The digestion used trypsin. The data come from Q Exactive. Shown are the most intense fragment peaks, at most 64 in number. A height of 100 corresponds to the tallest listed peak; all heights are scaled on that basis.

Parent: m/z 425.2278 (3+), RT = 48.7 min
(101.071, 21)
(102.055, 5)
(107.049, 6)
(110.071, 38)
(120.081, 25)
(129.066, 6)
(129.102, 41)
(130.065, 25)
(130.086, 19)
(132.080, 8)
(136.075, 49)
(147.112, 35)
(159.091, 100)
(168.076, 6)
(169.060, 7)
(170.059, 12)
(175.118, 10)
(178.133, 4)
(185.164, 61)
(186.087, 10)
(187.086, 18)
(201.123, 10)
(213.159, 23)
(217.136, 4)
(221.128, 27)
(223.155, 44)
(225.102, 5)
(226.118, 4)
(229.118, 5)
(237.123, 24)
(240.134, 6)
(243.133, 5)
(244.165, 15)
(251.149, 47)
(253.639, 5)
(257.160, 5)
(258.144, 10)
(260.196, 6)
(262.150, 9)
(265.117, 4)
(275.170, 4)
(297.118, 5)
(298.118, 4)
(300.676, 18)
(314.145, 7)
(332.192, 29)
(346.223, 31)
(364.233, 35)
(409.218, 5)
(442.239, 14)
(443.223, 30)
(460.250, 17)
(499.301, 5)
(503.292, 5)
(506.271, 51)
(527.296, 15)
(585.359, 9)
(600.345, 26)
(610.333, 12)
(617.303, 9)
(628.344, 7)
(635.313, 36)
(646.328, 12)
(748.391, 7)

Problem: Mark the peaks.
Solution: 101.071 is imm. Q, 110.071 is imm. H, 129.102 is y1-H2O, 130.086 is y1-NH3, 136.075 is imm. Y, 147.112 is y1, 159.091 is imm. W, 186.087 is internal-QG, 223.155 is a2, 237.123 is internal-YT-CO, 251.149 is b2, 257.160 is y2-H2O, 258.144 is y2-NH3, 265.117 is internal-YT, 275.170 is y2, 314.145 is internal-QGQ, 332.192 is y3, 346.223 is b3-H2O, 364.233 is b3, 442.239 is y4-H2O, 443.223 is y4-NH3, 460.250 is y4, 499.301 is a4, 527.296 is b4, 600.345 is a5, 610.333 is b5-H2O, 628.344 is b5, 646.328 is y5

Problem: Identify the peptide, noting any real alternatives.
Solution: HIIYTWQGQK
Estimated probability: 99%